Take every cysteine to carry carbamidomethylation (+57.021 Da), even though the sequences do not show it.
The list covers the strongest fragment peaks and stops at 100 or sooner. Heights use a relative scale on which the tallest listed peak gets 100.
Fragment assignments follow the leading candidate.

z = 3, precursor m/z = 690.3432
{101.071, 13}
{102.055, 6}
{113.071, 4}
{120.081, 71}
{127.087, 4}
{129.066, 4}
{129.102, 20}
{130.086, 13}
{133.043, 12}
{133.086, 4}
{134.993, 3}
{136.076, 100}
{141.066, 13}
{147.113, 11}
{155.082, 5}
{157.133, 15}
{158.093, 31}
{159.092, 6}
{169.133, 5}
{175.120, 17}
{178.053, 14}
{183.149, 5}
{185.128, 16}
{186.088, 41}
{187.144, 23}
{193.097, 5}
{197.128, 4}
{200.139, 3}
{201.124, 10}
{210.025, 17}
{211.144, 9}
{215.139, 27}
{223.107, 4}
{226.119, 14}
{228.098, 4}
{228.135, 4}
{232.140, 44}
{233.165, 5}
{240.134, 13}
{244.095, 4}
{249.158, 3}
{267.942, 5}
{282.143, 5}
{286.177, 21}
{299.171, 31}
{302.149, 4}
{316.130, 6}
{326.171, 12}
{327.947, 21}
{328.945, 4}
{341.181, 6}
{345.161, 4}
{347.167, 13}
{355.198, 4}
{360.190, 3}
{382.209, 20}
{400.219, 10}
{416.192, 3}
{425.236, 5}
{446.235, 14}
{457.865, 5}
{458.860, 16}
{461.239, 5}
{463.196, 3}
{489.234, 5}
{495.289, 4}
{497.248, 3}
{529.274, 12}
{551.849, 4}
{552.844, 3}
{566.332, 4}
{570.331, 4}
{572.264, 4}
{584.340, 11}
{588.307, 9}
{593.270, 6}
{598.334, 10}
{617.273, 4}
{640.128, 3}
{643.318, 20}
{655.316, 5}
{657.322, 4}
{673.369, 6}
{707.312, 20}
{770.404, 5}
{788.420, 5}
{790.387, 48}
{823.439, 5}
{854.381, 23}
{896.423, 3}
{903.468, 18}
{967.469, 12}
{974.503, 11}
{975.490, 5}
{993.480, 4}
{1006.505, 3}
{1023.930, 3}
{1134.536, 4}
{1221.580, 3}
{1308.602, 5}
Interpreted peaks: F immonium at 120.081 | C(cam) immonium at 133.043 | a2 at 158.093 | y1 at 175.120 | b2 at 186.088 | y2 at 232.140 | b3-NH3 at 282.143 | internal-AIT at 286.177 | b3 at 299.171 | internal-CAL at 345.161 | y3 at 347.167 | b4-H2O at 382.209 | b4 at 400.219 | y4 at 446.235 | b5-H2O at 495.289 | y5-CH4SO at 529.274 | b6-H2O at 566.332 | b6 at 584.340 | y5 at 593.270 | y6-CH4SO at 643.318 | y6 at 707.312 | y7-CH4SO at 790.387 | y7 at 854.381 | y8-CH4SO at 903.468 | y8 at 967.469 | y9-CH4SO at 974.503 | y10-CH4SO at 1134.536 | y12-CH4SO at 1308.602
Suggested sequence: NAITIALSSCALFNM(ox)VDGR [confident, 99%]
Mods: oxidation on M15
Calculated mass: 2068.0081 Da
Intensity explained: 46%
Backbone bonds with an ion: 12 of 18
Order not shown by the fragments: N1-A2, I5-A6, L7-A11

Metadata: The sample was obtained from Homo sapiens. Conditions of this sample: material: ejaculated spermatozoa. Enzyme used for proteolysis: trypsin. Fragmentation: HCD.